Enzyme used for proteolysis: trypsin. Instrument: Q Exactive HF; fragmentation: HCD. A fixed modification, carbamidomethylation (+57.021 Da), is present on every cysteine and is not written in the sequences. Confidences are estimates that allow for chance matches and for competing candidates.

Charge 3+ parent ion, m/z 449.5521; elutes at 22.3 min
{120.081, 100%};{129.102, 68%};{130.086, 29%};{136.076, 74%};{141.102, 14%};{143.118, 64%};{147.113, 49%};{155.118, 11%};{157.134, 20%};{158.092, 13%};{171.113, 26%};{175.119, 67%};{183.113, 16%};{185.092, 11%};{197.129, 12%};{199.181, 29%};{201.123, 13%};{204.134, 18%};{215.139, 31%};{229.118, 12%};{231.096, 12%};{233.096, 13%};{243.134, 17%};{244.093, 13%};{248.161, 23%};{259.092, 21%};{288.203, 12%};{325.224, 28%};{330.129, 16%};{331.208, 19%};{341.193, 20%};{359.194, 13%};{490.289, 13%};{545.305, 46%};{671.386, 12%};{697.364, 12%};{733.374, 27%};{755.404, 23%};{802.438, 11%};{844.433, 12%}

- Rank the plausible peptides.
  LEEMFEQVHGK
Match probability: 99%
Other possibilities: none found

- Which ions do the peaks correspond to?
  {"147.113": "y1", "204.134": "y2", "341.193": "y3", "697.364": "y6", "844.433": "y7", "243.134": "b2", "129.102": "y1-H2O", "130.086": "y1-NH3", "215.139": "a2", "120.081": "Imm-F"}

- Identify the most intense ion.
  Peak at m/z 120.081, assigned Imm-F: the immonium ion of phenylalanine.

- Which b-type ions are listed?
  b2.

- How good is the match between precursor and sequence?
  The expected m/z is 449.5518, making the error +0.6 ppm.